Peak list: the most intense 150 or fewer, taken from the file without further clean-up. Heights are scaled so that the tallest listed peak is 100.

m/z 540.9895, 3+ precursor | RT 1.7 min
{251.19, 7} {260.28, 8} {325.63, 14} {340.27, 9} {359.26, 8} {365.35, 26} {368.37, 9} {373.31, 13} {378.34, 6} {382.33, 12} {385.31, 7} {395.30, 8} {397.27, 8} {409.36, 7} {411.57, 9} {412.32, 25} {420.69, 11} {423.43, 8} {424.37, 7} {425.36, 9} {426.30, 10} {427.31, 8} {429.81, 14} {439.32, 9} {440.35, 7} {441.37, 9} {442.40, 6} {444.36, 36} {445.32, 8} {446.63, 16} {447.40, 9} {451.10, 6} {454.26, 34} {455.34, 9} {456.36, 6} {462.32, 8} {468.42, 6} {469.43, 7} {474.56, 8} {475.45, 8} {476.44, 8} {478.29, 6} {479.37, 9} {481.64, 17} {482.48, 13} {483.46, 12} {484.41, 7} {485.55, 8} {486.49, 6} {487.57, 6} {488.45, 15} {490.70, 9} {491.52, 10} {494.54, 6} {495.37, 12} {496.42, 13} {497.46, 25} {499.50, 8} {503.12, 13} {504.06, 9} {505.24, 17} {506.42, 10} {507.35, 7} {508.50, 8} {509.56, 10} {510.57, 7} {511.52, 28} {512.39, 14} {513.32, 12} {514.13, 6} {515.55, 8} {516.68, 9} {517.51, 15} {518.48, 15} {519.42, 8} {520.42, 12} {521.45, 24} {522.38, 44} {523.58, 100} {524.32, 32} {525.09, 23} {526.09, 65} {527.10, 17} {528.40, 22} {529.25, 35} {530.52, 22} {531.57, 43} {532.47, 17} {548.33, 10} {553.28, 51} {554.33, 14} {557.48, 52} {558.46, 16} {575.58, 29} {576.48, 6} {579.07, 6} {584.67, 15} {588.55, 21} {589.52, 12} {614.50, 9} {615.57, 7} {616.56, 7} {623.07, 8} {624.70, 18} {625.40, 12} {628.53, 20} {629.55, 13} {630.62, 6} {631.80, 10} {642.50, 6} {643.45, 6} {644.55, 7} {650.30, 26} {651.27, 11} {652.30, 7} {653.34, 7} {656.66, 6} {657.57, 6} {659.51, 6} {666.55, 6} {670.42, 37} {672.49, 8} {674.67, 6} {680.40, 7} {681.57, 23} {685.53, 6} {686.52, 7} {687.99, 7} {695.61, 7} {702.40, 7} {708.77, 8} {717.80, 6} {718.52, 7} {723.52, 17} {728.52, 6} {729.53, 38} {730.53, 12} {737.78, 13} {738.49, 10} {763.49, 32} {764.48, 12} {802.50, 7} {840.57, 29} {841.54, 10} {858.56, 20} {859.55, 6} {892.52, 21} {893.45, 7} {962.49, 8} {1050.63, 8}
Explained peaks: 260.28 = y2 +LK | 373.31 = y3 +L | 444.36 = y4 +A | 557.48 = y5 +I | 628.53 = y6 +A | 729.53 = y7 +T | 858.56 = y8 +E | 429.81 = y8++ | 584.67 = y11++ +VPI | 454.26 = b5 | 553.28 = b6 +V | 650.30 = b7 +P | 763.49 = b8 +I | 382.33 = b8++ | 892.52 = b9 +E | 497.46 = b10++ +T | 681.57 = b14++ | 426.30 = y4-H2O or a5 | 445.32 = y4 isotope | 455.34 = b5 isotope | 554.33 = b6 isotope | 558.46 = y5 isotope | 651.27 = b7 isotope | 730.53 = y7 isotope | 764.48 = b8 isotope | 859.55 = y8 isotope | 893.45 = b9 isotope
Best hit: APDGIVPIETAIALLK
Match confidence: 99%
Runners-up: n/a
Modified residues: none
Monoisotopic mass: 1619.9498 Da
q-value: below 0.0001
Precursor neutral mass: 1619.947 Da

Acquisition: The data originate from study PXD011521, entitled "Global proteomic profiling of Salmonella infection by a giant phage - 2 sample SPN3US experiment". The study profiles the proteome of Salmonella enterica serovar Typhimurium cells infected with the giant phage SPN3US. It compares them with an uninfected culture at 20 minutes post infection. Each sample's gel lane was cut into six slices that were analysed separately. Enzymatic digestion was performed using trypsin. The peptides were measured on LTQ Orbitrap Velos. Fragment masses are of low resolution, good to about 0.5 m/z.